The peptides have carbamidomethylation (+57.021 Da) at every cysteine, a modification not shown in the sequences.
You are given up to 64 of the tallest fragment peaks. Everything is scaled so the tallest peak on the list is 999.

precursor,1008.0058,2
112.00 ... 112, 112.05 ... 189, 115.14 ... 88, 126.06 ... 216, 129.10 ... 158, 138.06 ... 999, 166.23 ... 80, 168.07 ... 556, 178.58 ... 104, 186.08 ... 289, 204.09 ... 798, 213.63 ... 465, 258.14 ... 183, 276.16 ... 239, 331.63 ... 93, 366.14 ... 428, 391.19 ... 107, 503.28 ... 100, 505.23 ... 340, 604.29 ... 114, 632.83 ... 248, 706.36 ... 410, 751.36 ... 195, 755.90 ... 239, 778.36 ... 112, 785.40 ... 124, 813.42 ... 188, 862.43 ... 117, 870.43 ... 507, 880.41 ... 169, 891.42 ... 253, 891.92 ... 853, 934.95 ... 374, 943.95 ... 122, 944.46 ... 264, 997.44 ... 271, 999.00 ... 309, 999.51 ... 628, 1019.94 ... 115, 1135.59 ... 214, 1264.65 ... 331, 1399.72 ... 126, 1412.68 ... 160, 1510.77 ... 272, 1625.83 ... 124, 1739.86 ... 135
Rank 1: not identified

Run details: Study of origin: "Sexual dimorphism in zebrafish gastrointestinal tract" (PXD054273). Organism of origin: Danio rerio. Sample conditions: material: gastrointestinal tract. Proteolytic enzyme: trypsin. Mass spectrometer: Q Exactive HF. Fragmentation method: HCD.